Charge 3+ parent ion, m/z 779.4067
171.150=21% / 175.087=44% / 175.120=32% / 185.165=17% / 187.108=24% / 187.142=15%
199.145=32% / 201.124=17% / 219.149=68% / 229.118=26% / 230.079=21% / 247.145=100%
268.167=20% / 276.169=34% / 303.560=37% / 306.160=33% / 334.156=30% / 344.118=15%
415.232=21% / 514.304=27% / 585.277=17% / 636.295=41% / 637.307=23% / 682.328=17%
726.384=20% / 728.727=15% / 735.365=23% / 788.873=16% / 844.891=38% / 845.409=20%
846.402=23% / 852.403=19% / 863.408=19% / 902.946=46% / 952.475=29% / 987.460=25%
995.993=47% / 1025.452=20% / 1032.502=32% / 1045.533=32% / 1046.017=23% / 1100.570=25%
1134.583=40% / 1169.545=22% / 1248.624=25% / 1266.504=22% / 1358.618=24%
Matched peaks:
y5	637.31
y9	1134.58
y10	1248.62
y11(2+)	682.33
y13(2+)	788.87
y14(2+)	846.40
y15(2+)	902.95
y16(2+)	952.48
y17(2+)	995.99
y18(2+)	1045.53
b2	247.15
y17-NH3(2+)	987.46
b4-H2O	415.23
b5-H2O	514.30
a2	219.15
internal NDN	344.12
Leading candidate: VFVSVLDVNDNPPRFPYETK - fairly high, 90%
Elemental formula: C108H162N26O32
Theoretical neutral mass: 2335.1848 Da
Precursor error: +5.7 ppm
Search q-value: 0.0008
From protein: Cadherin-related family member 5 (CDHR5, A7E2Z4)
Position in protein: 103-122

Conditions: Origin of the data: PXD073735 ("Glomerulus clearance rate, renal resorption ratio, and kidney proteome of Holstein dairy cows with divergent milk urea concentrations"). Material from Bos taurus was analysed. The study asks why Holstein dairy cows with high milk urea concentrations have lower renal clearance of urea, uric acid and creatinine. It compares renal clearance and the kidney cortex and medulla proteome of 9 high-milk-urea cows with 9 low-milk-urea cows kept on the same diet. Sample conditions: strain: German Holstein; material: kidney cortex and medulla; medium: total mixed ration, 15% crude protein. Proteolytic enzyme: trypsin. The data come from Q Exactive HF.